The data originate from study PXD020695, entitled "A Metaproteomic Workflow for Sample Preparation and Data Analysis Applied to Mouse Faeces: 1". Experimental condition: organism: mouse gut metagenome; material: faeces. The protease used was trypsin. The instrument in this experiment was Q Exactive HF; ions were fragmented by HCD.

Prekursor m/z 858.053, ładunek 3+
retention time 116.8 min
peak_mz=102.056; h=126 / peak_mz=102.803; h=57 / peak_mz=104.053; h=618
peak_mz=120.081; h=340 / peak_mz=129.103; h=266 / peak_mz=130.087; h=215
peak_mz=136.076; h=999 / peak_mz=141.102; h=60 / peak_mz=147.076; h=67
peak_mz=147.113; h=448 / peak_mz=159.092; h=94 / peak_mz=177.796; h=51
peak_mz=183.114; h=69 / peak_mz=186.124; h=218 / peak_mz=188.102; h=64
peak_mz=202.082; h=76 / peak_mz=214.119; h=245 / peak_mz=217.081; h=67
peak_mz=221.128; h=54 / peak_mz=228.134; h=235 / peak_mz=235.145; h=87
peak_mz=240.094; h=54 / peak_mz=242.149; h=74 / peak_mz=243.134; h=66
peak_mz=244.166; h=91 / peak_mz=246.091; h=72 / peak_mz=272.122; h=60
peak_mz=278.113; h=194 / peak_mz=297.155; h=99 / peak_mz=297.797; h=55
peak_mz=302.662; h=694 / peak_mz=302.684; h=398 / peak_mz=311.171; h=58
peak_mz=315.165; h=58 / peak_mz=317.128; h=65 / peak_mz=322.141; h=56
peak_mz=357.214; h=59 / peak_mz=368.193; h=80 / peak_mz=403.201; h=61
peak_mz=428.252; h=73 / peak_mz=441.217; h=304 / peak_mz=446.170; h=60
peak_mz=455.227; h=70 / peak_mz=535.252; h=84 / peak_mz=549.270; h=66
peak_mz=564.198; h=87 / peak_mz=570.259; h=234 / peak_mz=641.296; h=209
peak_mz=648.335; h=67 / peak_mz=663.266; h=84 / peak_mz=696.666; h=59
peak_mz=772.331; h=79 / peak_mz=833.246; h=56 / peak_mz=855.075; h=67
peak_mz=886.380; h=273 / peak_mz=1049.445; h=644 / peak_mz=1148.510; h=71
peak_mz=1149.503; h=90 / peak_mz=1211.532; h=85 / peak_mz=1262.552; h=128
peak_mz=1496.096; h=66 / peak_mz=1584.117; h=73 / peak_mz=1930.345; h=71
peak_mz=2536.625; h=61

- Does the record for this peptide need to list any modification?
  Negative.

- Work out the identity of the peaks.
  immonium E = 102.056; immonium M = 104.053; y1-H2O = 129.103; y1-NH3 = 130.087; immonium Y = 136.076; y1 = 147.113; internal VN-CO = 186.124; internal NS = 202.082; internal VN = 214.119; internal SE = 217.081; b2 = 228.134; internal NM = 246.091; internal YN = 278.113; b3-H2O = 297.155; b3 = 315.165; internal NMA = 317.128; internal SAY = 322.141; b4-H2O = 368.193; y3 = 441.217; internal NMAE = 446.170; b5 = 549.270; y4 = 570.259; y5 = 641.296; b6 = 648.335; y6 = 772.331; y7 = 886.380; y8 = 1049.445; y9 = 1148.510; y9 isotope = 1149.503; b11 = 1211.532; y10 = 1262.552

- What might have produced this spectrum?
  LNSAYVSSEEMVNVYNMAEYMK
P(correct): 99%
Alternative assignments: none

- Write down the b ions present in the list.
  b2, b3, b5, b6 and b11.